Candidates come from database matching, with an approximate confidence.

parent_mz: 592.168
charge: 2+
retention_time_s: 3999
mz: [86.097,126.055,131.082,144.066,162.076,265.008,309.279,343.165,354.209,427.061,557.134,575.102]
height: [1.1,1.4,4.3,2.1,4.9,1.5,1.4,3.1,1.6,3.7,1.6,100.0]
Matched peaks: none made
Candidate: unassigned
Precursor neutral mass: 1182.321 Da

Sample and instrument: Sampled organism(s): Homo sapiens. Conditions of this sample: material: urine; method: CE-MS/MS, Orbitrap Velos, positive mode, HCD. No protease digestion was performed before the peptides were measured.